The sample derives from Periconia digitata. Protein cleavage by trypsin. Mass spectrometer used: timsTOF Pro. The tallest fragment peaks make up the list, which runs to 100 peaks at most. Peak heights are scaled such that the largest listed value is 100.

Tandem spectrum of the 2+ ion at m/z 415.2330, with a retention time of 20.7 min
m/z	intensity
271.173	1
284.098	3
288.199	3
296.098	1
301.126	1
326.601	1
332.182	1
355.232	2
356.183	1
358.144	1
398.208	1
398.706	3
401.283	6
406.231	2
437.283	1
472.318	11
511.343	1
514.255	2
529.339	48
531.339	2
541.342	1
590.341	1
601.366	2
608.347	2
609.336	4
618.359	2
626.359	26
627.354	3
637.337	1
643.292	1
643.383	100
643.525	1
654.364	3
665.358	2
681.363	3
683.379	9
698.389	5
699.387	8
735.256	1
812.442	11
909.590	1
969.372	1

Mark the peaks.
288.20 (y2), 401.28 (y3), 472.32 (y4), 529.34 (y5), 643.38 (y6), 301.13 (b2), 358.14 (b3), 271.17 (y2-NH3), 626.36 (y6-NH3), 284.10 (b2-NH3), 637.34 (b6-H2O), 406.23 (p-H2O^2), 355.23 (internal GALL)

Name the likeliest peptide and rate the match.
WNGALLR, probability 99%

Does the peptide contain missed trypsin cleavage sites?
No missed cleavages.